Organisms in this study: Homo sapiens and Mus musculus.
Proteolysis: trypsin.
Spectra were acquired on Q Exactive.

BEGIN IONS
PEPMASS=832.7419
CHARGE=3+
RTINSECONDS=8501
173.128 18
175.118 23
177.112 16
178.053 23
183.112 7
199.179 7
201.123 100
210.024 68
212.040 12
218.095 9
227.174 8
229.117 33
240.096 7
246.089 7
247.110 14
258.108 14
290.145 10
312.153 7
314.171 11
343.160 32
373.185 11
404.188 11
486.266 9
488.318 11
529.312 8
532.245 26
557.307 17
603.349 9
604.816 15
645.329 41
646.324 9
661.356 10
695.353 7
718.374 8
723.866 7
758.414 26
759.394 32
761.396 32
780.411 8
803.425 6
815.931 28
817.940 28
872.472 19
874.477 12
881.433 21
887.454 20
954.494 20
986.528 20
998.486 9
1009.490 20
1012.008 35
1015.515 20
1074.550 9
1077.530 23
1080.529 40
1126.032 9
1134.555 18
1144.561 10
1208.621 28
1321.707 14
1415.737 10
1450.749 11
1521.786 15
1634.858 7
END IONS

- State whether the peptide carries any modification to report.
  Yes, it is modified: carbamidomethylation on C6.

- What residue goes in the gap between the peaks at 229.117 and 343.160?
  Gap: 114.043 | Match: asparagine (N) | Residue mass: 114.043

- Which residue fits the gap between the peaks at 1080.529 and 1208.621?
  With a residue mass of 128.095, lysine (K) matches the gap of 128.092.

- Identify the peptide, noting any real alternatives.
  1. DLNMDC(cam)IIAEIKAQYDDIVTR, secure

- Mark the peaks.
  175.12 [y1]; 488.32 [y4]; 603.35 [y5]; 718.37 [y6]; 881.43 [y7]; 1009.49 [y8]; 1080.53 [y9]; 1208.62 [y10]; 604.82 [y10(2+)]; 1321.71 [y11]; 661.36 [y11(2+)]; 1450.75 [y12]; 1521.79 [y13]; 761.40 [y13(2+)]; 1634.86 [y14]; 817.94 [y14(2+)]; 874.48 [y15(2+)]; 954.49 [y16(2+)]; 1012.01 [y17(2+)]; 1077.53 [y18(2+)]; 1134.56 [y19(2+)]; 229.12 [b2]; 343.16 [b3]; 1126.03 [y19-NH3(2+)]; 201.12 [a2]; 199.18 [II-CO internal]; 218.10 [NM-CO internal]; 227.17 [II internal]; 246.09 [NM internal]; 314.17 [IAE internal]

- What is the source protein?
  Keratin, type II cuticular Hb6 (KRT86, O43790, Homo sapiens), residues 268 to 288 (shared; other genes: 1).